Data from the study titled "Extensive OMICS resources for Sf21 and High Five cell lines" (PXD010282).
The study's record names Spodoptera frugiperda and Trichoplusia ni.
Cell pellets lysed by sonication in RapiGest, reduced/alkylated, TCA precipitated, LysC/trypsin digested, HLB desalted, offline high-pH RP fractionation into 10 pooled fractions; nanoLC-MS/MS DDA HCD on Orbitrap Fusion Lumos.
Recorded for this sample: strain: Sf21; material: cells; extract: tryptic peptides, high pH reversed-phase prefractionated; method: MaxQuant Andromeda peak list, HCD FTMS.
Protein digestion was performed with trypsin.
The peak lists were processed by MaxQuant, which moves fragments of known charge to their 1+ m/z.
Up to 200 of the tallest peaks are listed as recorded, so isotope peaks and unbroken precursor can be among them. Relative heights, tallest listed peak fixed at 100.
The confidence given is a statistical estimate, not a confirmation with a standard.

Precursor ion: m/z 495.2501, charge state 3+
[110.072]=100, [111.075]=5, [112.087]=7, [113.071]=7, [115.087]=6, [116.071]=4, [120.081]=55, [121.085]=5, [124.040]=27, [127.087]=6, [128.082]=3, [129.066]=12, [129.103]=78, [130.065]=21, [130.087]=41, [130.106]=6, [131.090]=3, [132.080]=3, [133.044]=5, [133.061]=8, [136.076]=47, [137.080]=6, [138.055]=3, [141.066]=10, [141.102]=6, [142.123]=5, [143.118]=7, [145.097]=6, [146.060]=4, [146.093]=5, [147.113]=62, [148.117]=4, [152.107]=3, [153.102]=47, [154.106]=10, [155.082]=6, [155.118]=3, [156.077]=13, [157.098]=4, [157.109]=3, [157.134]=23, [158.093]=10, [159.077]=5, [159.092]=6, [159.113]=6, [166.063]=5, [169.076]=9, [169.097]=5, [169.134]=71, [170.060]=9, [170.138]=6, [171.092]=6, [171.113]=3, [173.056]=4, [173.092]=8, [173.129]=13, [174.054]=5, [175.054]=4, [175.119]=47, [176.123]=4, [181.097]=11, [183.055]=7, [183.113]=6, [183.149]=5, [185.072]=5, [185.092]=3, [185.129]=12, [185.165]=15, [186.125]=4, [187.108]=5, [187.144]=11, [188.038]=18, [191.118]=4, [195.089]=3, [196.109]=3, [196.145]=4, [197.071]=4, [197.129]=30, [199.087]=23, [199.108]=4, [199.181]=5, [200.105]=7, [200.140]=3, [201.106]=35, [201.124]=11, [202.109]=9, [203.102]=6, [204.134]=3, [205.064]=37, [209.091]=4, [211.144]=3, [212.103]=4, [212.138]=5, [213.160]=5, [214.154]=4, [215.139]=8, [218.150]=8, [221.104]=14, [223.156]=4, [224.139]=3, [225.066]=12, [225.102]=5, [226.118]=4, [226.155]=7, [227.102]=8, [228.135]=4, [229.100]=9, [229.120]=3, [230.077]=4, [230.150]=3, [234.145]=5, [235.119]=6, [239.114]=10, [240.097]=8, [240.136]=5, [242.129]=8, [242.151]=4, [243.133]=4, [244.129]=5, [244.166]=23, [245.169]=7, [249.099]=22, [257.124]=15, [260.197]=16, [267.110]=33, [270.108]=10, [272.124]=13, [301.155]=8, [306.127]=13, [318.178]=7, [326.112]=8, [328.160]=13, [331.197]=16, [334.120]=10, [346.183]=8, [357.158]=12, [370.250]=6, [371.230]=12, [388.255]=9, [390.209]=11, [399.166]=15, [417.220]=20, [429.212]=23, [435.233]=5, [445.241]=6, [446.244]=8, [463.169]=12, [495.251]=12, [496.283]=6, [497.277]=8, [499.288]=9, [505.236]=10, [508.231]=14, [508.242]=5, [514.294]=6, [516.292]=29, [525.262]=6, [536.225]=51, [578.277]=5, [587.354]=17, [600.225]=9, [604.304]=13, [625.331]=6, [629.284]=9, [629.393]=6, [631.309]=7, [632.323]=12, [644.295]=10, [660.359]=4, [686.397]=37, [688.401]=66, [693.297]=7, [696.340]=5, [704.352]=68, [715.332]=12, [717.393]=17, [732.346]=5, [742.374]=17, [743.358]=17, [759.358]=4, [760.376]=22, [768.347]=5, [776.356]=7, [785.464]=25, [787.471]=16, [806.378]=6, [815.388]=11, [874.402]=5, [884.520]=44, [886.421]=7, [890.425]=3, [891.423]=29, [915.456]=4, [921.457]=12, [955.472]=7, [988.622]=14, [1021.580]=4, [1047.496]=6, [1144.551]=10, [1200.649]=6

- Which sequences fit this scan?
  M(+15.99)WEHPVTAQQIK (confident, 99%)

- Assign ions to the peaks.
  110.072 immonium H | 129.103 y1-18 | 688.401 y6 | 147.113 y1 | 536.225 b4-64 | 884.520 y8 | 130.087 y1-17 | 429.212 int(TAQQ) | 587.354 y5 | 742.374 p^2 | 787.471 y7 | 260.197 y2 | 399.166 b3-64 | 328.160 int(AQQ) | 306.127 a2 | 495.251 p^3 | 371.230 y3-17 | 463.169 b3 | 334.120 b2 | 499.288 y4-17 | 388.255 y3 | 600.225 b4 | 625.331 int(PVTAQQ) | 159.092 immonium W | 130.106 y1-18 M+1 | 732.346 b6-64 | 111.075 immonium H M+1 | 435.233 int(HPVT) | 1021.580 y9 | 148.117 y1 M+1 | 131.090 y1-17 M+1

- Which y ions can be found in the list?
  y1, y2, y3, y5, y6, y7, y8 and y9.

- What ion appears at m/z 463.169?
  The ion b3 gives the peak at m/z 463.169; it corresponds to the first 3 residues (MWE), charge 1+.